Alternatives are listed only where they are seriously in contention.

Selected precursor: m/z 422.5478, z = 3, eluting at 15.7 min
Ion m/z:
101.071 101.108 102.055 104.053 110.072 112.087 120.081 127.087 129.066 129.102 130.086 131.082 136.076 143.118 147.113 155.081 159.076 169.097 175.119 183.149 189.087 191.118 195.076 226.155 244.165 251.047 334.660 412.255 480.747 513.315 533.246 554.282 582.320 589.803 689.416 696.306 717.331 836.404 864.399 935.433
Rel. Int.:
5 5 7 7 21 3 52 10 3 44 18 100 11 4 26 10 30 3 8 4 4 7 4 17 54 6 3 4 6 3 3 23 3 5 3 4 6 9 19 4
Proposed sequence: SAFNDRYPAPK
Probability correct: 99%
PTMs: none
Theoretical neutral mass: 1264.6200 Da
Bond coverage: 6 of 10
Neutral mass: 1264.622 Da
Ion assignments: a2 131.082, y2 244.165, Imm-F 120.081, y1-H2O 129.102, b2 159.076, y1 147.113, y9(2+) 554.282, y1-NH3 130.086, y2-H2O 226.155, Imm-Y 136.076, y8(2+) 480.747, Imm-K 101.108, y10(2+) 589.803, y4 412.255, Imm-R-NH3 112.087, FNDR internal 533.246, PA internal 169.097

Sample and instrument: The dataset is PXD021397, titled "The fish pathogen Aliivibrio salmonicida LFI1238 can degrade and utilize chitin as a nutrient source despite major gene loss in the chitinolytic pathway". Taxonomy: Aliivibrio salmonicida LFI1238. Experimental condition: strain: LFI1238; medium: minimal medium with 1% beta-chitin as sole carbon source; time: mid-exponential phase. Proteins were proteolysed with trypsin. Fragmentation: HCD; instrument: Q Exactive.